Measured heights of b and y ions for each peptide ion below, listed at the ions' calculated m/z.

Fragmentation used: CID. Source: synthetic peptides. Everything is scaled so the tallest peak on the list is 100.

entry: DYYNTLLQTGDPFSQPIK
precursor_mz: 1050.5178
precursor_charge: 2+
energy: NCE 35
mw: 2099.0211
* 357.2496 -> 27 [y3],
* 442.1609 -> 2 [b3],
* 485.3082 -> 5 [y4],
* 556.2038 -> 2 [b4],
* 572.3402 -> 16 [y5],
* 657.2515 -> 12 [b5],
* 719.4086 -> 2 [y6],
* 770.3356 -> 34 [b6],
* 816.4614 -> 91 [y7],
* 829.9410 -> 8 [y15(2+)],
* 883.4196 -> 41 [b7],
* 911.4727 -> 16 [y16(2+)],
* 931.4883 -> 28 [y8],
* 988.5098 -> 84 [y9],
* 1011.4782 -> 28 [b8],
* 1089.5575 -> 100 [y10],
* 1112.5259 -> 38 [b9],
* 1169.5474 -> 8 [b10],
* 1217.6161 -> 72 [y11],
* 1284.5742 -> 35 [b11],
* 1330.7002 -> 80 [y12],
* 1443.7842 -> 15 [y13],
* 1528.6954 -> 11 [b13],
* 1544.8319 -> 8 [y14],
* 1615.7275 -> 7 [b14],
* 1658.8748 -> 2 [y15],
* 1743.7860 -> 37 [b15],
* 1953.9229 -> 7 [b17]

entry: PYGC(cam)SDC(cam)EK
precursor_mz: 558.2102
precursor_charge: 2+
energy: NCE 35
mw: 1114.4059
* 261.1234 -> 13 [b2],
* 276.1554 -> 1 [y2],
* 318.1448 -> 3 [b3],
* 436.1860 -> 15 [y3],
* 478.1755 -> 5 [b4],
* 509.6839 -> 8 [y8(2+)],
* 551.2130 -> 4 [y4],
* 638.2450 -> 11 [y5],
* 680.2344 -> 14 [b6],
* 798.2757 -> 10 [y6],
* 840.2651 -> 2 [b7],
* 855.2971 -> 100 [y7],
* 969.3077 -> 5 [b8],
* 1018.3605 -> 22 [y8]

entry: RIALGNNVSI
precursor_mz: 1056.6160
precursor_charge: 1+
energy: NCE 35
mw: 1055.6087
* 341.2296 -> 5 [b3],
* 454.3136 -> 13 [b4],
* 511.3351 -> 21 [b5],
* 546.2882 -> 2 [y5],
* 603.3097 -> 2 [y6],
* 625.3780 -> 59 [b6],
* 716.3937 -> 8 [y7],
* 739.4210 -> 66 [b7],
* 787.4308 -> 8 [y8],
* 838.4894 -> 44 [b8],
* 900.5149 -> 7 [y9],
* 925.5214 -> 100 [b9]

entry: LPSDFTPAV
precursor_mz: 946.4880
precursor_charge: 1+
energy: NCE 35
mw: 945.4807
* 286.1761 -> 6 [y3],
* 387.2238 -> 9 [y4],
* 413.2031 -> 10 [b4],
* 534.2922 -> 2 [y5],
* 560.2715 -> 14 [b5],
* 661.3192 -> 100 [b6],
* 736.3512 -> 1 [y7],
* 758.3719 -> 3 [b7],
* 829.4091 -> 31 [b8],
* 833.4039 -> 8 [y8]

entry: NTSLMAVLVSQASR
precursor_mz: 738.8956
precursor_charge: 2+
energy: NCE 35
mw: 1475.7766
* 262.1510 -> 14 [y2],
* 333.1881 -> 15 [y3],
* 416.2140 -> 2 [b4],
* 461.2467 -> 49 [y4],
* 531.2922 -> 5 [y10(2+)],
* 547.2545 -> 6 [b5],
* 548.2787 -> 100 [y5],
* 587.8343 -> 3 [y11(2+)],
* 618.2916 -> 7 [b6],
* 631.3503 -> 3 [y12(2+)],
* 647.3471 -> 58 [y6],
* 681.8741 -> 6 [y13(2+)],
* 717.3600 -> 23 [b7],
* 760.4312 -> 51 [y7],
* 830.4440 -> 30 [b8],
* 859.4996 -> 21 [y8],
* 929.5125 -> 57 [b9],
* 930.5367 -> 48 [y9],
* 1016.5445 -> 37 [b10],
* 1061.5771 -> 18 [y10],
* 1144.6030 -> 11 [b11],
* 1174.6613 -> 4 [y11],
* 1215.6401 -> 37 [b12],
* 1261.6932 -> 4 [y12],
* 1302.6722 -> 16 [b13]

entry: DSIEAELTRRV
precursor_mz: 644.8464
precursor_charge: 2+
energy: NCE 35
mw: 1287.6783
* 274.1874 -> 1 [y2],
* 316.1503 -> 1 [b3],
* 422.7536 -> 22 [y7(2+)],
* 445.1929 -> 1 [b4],
* 487.2749 -> 1 [y8(2+)],
* 516.2300 -> 1 [b5],
* 543.8170 -> 3 [y9(2+)],
* 586.3069 -> 28 [b10(2+)],
* 587.3329 -> 100 [y10(2+)],
* 859.4044 -> 4 [b8],
* 1015.5055 -> 6 [b9]